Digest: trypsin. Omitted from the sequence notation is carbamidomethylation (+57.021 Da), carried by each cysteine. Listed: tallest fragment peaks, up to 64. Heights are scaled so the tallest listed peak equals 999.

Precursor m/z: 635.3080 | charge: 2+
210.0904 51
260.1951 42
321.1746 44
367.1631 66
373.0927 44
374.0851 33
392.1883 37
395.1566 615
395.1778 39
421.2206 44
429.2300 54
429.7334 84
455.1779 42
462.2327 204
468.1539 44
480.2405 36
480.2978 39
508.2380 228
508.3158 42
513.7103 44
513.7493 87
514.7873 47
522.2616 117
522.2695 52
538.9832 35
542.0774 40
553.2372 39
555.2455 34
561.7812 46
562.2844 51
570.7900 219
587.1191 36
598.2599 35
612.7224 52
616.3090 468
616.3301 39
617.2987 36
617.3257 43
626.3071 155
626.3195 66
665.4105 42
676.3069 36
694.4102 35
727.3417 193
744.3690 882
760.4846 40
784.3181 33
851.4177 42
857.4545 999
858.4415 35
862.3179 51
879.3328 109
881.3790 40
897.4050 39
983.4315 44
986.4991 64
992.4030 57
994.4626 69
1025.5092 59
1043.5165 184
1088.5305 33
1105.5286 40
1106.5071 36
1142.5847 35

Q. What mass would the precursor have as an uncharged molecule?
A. The expression (m/z − 1.00728) × 2 evaluates to 1268.601 Da.

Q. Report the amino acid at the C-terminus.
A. K, lysine.

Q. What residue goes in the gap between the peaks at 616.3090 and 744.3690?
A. That is a gap of 128.0600, so it matches glutamine (Q) (residue mass 128.0586).

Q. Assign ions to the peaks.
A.
mz,ion
260.1951,y2
616.3090,y4
744.3690,y5
857.4545,y6
429.2300,y6^2+
986.4991,y7
1043.5165,y8
522.2616,y8^2+
570.7900,y9^2+
727.3417,y5-17
1025.5092,y8-18
513.7493,y8-17^2+
561.7812,y9-18^2+
395.1566,b4-18
508.2380,b5-18
879.3328,b7-18
992.4030,b8-18
626.3071,parent-18^2+
598.2599,IQY[+79.9663]L internal
562.2844,y9-18^2+ iso1

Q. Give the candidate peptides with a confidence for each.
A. EPGEIQY[+79.9663]LIK
Conf.: 99%

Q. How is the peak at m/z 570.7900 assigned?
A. mz=570.7900; ion=y9^2+; description=the last 9 residues (PGEIQYLIK), charge 2+

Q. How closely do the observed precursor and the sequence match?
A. The error is -3.1 ppm relative to the theoretical m/z of 635.3100.

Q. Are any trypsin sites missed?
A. Missed sites: 0.